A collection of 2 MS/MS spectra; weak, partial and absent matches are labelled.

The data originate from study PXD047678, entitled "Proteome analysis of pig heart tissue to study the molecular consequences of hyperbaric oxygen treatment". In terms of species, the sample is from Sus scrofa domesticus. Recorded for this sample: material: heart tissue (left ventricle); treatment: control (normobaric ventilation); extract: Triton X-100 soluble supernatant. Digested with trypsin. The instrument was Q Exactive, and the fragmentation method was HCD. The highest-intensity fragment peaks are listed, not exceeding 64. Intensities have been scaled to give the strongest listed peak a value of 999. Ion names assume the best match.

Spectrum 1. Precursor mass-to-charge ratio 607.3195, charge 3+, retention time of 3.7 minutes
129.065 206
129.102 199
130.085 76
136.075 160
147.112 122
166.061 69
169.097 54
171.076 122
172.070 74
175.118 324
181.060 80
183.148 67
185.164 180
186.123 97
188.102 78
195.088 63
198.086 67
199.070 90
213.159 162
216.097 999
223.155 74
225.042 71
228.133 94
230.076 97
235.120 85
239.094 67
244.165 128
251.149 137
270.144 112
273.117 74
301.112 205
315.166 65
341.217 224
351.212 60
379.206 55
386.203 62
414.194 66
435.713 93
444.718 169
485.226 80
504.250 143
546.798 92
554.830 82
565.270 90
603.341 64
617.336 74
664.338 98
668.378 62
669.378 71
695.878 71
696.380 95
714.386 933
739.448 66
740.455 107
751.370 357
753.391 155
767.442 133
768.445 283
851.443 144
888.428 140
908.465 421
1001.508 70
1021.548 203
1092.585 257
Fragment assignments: 175.12 (y1) | 504.25 (y6) | 617.34 (y7) | 714.39 (y8) | 851.44 (y9) | 908.47 (y10) | 1021.55 (y11) | 1092.59 (y12) | 546.80 (y12++) | 603.34 (y13++) | 695.88 (y16++) | 753.39 (y17++) | 216.10 (b2) | 315.17 (b3) | 696.38 (y8-H2O) | 198.09 (b2-H2O) | 199.07 (b2-NH3) | 188.10 (a2) | 129.07 (int. GA) | 195.09 (int. GH) | 228.13 (int. LGG) | 230.08 (int. N(+0.98)GG) | 273.12 (int. GSGA) | 301.11 (int. N(+0.98)GGA) | 379.21 (int. ALGH)
Top candidate: TNVN(+0.98)GGAIALGHPLGGSGAR [0.90]
Modifications: deamidation on N4 | Error: +1.7 ppm | Bonds covered: 12 of 19 | Protein match: Acetyl-CoA acyltransferase 2 (ACAA2, A0A8D0NUH5)

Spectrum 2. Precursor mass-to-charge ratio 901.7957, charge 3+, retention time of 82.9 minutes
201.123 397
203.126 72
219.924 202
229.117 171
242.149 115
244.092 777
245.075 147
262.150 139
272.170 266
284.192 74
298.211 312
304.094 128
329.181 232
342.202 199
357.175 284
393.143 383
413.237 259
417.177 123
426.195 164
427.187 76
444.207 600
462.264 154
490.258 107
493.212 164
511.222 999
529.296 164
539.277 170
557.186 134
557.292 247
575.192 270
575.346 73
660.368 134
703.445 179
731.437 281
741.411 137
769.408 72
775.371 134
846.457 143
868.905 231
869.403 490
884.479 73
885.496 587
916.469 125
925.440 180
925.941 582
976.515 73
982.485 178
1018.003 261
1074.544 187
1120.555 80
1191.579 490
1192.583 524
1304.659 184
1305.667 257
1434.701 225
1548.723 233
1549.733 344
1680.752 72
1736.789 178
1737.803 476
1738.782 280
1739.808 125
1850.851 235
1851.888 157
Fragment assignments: 262.15 (y2) | 462.26 (y4) | 575.35 (y5) | 703.45 (y6) | 1191.58 (y10) | 1304.66 (y11) | 1548.72 (y13) | 1736.79 (y15) | 868.91 (y15++) | 925.44 (y16++) | 201.12 (b2) | 329.18 (b3) | 444.21 (b4) | 557.29 (b5) | 741.41 (b7) | 426.20 (b4-H2O) | 539.28 (b5-H2O) | 529.30 (a5) | 298.21 (int. IIA) | 304.09 (int. GMD) | 342.20 (int. DII) | 357.18 (int. LQD) | 413.24 (int. DIIA) | 417.18 (int. LGMD) | 1192.58 (y10 isotope) | 1305.67 (y11 isotope) | 1549.73 (y13 isotope)
Top candidate: SLQDIIAILGMDELS(+27.99)EEDKLTVSR [0.55]; else SLQDIIAILGMDELSEEDKLT(+27.99)VSR [0.25]
These differ only in where the modification sits.